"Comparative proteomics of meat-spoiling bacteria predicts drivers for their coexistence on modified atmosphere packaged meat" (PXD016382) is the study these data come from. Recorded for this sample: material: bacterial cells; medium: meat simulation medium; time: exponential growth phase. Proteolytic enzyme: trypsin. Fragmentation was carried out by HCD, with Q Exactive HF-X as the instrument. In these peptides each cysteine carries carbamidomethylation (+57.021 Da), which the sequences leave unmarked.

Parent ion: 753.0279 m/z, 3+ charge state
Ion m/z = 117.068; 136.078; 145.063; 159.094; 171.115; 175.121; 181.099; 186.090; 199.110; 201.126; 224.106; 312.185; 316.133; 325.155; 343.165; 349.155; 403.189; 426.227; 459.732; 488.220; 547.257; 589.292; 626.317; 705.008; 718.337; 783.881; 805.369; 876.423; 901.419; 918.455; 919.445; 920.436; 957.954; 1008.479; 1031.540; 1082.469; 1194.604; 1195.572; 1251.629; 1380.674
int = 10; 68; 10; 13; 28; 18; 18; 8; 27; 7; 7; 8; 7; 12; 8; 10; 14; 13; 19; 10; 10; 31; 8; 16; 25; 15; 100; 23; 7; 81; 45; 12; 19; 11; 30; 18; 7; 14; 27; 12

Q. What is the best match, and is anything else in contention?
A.
1) GSPTYGQWEGYILSEYNHR [near certain]

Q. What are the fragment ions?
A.
y6: 805.369
y7: 918.455
imm Y: 136.078
y4: 589.292
y8: 1031.540
internal PT-28: 171.115
internal PT: 199.110
y10: 1251.629
y5: 718.337
y14^2: 876.423
y7^2: 459.732
y15^2: 957.954
y1: 175.121
internal PT-18: 181.099
y17^3: 705.008
y12^2: 783.881
y6^2: 403.189
y3: 426.227
imm W: 159.094
y11: 1380.674
b4-18: 325.155
y16^2: 1008.479
a2: 117.068
internal PTYGQ: 547.257
internal YGQ: 349.155
b2: 145.063
b5-18: 488.220
y2: 312.185
b4: 343.165
internal GQ: 186.090
y10^2: 626.317
b3-18: 224.106
y9: 1194.604
internal WE: 316.133
internal LS: 201.126